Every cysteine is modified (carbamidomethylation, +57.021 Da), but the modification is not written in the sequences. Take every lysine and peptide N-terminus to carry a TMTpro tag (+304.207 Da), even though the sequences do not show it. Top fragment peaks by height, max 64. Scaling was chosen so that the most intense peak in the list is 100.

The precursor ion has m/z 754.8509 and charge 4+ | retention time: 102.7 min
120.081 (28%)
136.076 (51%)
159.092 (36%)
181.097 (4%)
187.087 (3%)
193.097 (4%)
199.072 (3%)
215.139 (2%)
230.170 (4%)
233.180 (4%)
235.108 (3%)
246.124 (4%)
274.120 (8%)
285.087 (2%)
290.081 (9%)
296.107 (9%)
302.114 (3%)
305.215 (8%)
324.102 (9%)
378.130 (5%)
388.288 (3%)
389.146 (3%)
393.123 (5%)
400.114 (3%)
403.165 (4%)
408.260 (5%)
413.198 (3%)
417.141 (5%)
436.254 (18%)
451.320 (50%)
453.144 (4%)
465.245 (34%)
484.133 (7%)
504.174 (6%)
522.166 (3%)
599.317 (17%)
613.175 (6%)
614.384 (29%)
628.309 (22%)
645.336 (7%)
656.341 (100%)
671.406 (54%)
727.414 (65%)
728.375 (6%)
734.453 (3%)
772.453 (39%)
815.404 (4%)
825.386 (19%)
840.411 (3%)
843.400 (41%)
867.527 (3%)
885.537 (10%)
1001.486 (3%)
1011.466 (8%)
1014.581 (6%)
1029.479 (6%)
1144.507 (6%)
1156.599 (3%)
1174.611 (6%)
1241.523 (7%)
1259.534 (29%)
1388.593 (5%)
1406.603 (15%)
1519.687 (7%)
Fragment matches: [(451.320, "y1 +K"), (614.384, "y2 +Y"), (671.406, "y3 +G"), (772.453, "y4 +T"), (885.537, "y5 +L"), (1014.581, "y6 +E"), (1174.611, "y7 +C"), (465.245, "b1 +C"), (628.309, "b2 +Y"), (843.400, "b4 +QS"), (1029.479, "b5 +W"), (1144.507, "b6 +D"), (1259.534, "b7 +D"), (1406.603, "b8 +F"), (1519.687, "b9 +I"), (867.527, "y5-18"), (1156.599, "y7-18"), (825.386, "b4-18"), (1011.466, "b5-18"), (1241.523, "b7-18"), (1388.593, "b8-18"), (728.375, "a3"), (815.404, "a4"), (1001.486, "a5"), (215.139, "internal LT"), (246.124, "internal SW-28"), (274.120, "internal SW"), (290.081, "internal CE"), (296.107, "internal CY-28"), (302.114, "internal WD"), (324.102, "internal CY"), (378.130, "internal DDF"), (389.146, "internal SWD"), (403.165, "internal CEL"), (417.141, "internal WDD"), (453.144, "internal YCE"), (484.133, "internal CYC"), (504.174, "internal SWDD"), (613.175, "internal CYCE"), (120.081, "Imm-F"), (136.076, "Imm-Y"), (159.092, "Imm-W"), (305.215, "tag ion")]
First choice: CYQSWDDFICYCELTGYK [0.99]
Calculated monoisotopic mass: 3015.3738 Da; Precursor mass error: +0.2 ppm; Bonds covered: 15 of 17; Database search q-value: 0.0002; Precursor neutral mass: 3015.374 Da; Order not shown by the fragments: Q3-S4, C10-Y11

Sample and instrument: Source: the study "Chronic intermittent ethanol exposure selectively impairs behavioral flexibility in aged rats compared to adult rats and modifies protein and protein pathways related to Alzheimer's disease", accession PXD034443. Source species: Rattus norvegicus. Conditions of this sample: material: hippocampus; time: young adult (8 weeks old at start); tmt mix: ethanol gavage and water gavage rats; fraction: 3. Protease: trypsin. Instrument for these spectra: Q Exactive HF.